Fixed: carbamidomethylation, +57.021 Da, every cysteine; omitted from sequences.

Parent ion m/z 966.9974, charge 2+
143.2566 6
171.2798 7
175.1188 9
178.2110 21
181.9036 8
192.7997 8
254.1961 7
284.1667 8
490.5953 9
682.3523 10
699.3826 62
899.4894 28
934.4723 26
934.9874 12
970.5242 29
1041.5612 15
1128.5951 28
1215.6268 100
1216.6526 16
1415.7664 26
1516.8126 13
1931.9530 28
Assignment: SESLTSISSAASLPALNER
ID confidence: 99%
Next best: none
PTMs: none
Calculated monoisotopic mass: 1931.9800 Da
Mass error: +0.1 ppm
Explained intensity: 67%
Backbone bonds with an ion: 9 of 18
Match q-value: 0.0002
Protein match: Nucleoporin NUP188 homolog (LOC113496510, A0A7E5VTB5)
Residues: 1603-1621
Order not shown by the fragments: S1-L4, S6-I7, S12-L13, P14-E18
Peaks accounted for:
175.1188	y1
682.3523	y6-NH3
699.3826	y6
899.4894	y8
970.5242	y9
1041.5612	y10
1128.5951	y11
1215.6268	y12
1415.7664	y14
1516.8126	y15

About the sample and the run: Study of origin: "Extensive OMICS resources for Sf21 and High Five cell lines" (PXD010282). Species in the dataset: Spodoptera frugiperda and Trichoplusia ni. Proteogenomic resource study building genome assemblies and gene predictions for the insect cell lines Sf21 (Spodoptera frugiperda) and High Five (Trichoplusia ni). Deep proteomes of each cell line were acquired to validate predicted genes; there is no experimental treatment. Sample details: strain: High Five; material: cells; extract: tryptic peptides, high pH reversed-phase prefractionated; method: MaxQuant Andromeda peak list, HCD FTMS. The proteins were cleaved with trypsin. Processing: isotope clusters collapsed and converted to charge 1; other peaks left as measured.